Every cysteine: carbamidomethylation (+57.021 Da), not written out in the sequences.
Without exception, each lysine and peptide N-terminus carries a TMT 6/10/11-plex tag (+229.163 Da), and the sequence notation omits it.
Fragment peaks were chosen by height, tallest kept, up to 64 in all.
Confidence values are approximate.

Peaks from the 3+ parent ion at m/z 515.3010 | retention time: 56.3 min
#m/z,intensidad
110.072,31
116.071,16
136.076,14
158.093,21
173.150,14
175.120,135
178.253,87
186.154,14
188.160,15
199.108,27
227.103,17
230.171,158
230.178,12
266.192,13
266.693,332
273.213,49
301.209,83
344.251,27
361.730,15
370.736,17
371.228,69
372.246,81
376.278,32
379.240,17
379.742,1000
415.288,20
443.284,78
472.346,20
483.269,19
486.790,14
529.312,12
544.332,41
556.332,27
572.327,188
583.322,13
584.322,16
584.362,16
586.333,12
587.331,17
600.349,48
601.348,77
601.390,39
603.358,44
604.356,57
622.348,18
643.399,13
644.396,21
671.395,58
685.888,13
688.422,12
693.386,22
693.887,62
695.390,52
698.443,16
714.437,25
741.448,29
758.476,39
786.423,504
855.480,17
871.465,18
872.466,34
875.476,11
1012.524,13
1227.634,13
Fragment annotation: 175.120 y1; 266.693 y2++; 758.476 y4; 379.742 y4++; 486.790 y6++; 622.348 y9++; 301.209 b1; 372.246 b2; 443.284 b3; 572.327 b4; 671.395 b5; 786.423 b6; 1012.524 b8; 158.093 y1-NH3; 644.396 y3-NH3; 741.448 y4-NH3; 370.736 y4-H2O++; 371.228 y4-NH3++; 273.213 a1; 344.251 a2; 415.288 a3; 544.332 a4; 643.399 a5; 199.108 PE-CO internal; 227.103 PE internal; 584.362 PEK internal; 230.171 cleaved tag
Leading candidate: AAAEVDPEKR
Reliability: 0.99
PTMs: only the fixed ones | Formula: C61[13C]8H116N16[15N]2O21 | Theoretical neutral mass: 1542.8772 Da | Error: +2.6 ppm | Matched intensity: 76% | Organism: Desulfitobacterium hafniense | Neutral mass: 1542.881 Da | Order not shown by the fragments: P7-E8

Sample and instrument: Sampled organism(s): Desulfitobacterium hafniense DCB-2. Digestion was done with trypsin. Precursors were fragmented using HCD; instrument: Orbitrap Fusion Lumos.